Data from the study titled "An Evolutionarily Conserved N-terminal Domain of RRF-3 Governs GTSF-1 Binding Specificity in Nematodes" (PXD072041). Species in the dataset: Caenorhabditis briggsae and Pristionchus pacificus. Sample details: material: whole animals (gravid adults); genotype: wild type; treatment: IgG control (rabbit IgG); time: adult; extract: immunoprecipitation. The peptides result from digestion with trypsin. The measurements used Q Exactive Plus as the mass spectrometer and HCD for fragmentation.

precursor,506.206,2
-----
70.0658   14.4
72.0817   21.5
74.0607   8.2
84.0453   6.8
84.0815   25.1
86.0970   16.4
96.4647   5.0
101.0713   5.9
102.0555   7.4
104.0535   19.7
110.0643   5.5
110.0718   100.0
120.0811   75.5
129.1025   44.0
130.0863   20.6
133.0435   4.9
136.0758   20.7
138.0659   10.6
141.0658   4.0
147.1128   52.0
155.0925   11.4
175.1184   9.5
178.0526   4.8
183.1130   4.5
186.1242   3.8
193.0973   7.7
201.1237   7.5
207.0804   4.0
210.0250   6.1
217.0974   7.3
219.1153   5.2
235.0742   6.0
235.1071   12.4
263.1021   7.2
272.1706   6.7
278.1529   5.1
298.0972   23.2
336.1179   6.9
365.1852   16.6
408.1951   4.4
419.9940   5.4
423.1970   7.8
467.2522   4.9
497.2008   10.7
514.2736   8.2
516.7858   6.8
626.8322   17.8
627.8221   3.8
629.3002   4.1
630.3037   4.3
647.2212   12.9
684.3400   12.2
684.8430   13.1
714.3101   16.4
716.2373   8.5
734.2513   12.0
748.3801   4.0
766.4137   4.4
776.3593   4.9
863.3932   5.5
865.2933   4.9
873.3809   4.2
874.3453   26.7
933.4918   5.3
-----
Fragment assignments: immonium H (110.0718); immonium F (120.0811); y1 (147.1128); y1-18 (129.1025); y7 (874.3453); immonium K-17 (84.0815); b2 (298.0972); y1-17 (130.0863); immonium M (104.0535); y3 (365.1852); y6 (714.3101); b5 (647.2212); internal SF (235.1071); b6 (734.2513); precursor-18^2+ (497.2008); b6-18 (716.2373); internal SF-18 (217.0974); internal FD (263.1021); y2 (278.1529); immonium C(cam) (133.0435); b7 (865.2933)
Best match: HC(+57.02)SFDSMK [98%]
PTMs: carbamidomethylation on C2; Elemental formula: C41H62N12O14S2; Monoisotopic mass: 1010.3950 Da; Bond coverage: 5 of 7; Precursor neutral mass: 1010.397 Da; Stretches of unproven order: S3-D5